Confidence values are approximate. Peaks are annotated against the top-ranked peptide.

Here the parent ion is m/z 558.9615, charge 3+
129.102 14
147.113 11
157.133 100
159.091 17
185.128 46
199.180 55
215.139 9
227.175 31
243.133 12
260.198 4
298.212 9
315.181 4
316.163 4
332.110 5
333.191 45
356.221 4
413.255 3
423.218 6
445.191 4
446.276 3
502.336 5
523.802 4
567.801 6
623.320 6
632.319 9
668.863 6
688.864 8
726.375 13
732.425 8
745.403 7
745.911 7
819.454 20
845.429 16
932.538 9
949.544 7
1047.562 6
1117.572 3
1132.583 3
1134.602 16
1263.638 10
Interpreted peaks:
y7: 845.429
y7++: 423.218
y10: 1132.583
y11++: 632.319
b2: 185.128
b3: 298.212
a2: 157.133
Best candidate: ALINMSSLPAQDKMR, 90%
Modified residues: none
Molecular formula: C70H123N21O22S2
Precursor mass error: +2.0 ppm
Explained intensity: 34%
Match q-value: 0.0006
Observed mass: 1673.863 Da
Apparently also in the isolation window: AILLESDLSTENKLK (3+, m/z 558.65): y1 147.113, y2 260.198, y4 502.336, y6 732.425, y7 819.454, y8 932.538, y9 1047.562, y10 1134.602, y11 1263.638

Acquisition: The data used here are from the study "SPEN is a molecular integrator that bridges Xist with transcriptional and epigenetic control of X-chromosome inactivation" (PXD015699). This sample is of Mus musculus origin. Sample conditions: material: nuclear extract; extract: GFP-trap immunoprecipitate. Proteolytic enzyme: trypsin. Spectra were acquired by HCD fragmentation; the instrument was Q Exactive HF-X.